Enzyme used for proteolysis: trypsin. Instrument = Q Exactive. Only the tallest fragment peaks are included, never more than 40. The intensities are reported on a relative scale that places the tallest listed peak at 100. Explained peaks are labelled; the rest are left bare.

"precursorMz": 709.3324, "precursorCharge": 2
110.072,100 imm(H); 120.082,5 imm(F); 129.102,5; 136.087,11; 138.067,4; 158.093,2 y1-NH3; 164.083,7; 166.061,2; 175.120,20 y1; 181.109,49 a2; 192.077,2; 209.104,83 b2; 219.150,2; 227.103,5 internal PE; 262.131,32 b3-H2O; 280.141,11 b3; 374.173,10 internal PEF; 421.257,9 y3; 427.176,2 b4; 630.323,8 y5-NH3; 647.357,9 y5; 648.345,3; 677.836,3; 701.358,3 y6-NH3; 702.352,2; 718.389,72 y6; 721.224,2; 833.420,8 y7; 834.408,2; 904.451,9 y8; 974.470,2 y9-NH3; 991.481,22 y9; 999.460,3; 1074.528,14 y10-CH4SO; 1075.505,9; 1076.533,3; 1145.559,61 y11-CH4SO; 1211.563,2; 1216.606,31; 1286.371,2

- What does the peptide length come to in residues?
  The peptide has 13 residues.

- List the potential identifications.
  HAAM[+15.9949]SADAPEFVR
Conf.: 0.99

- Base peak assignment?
  Assignment for m/z 110.072: imm(H), i.e. the immonium ion of histidine.

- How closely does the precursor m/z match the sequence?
  Theoretical m/z 709.3301; mass error +3.3 ppm.

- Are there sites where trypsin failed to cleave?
  No, none.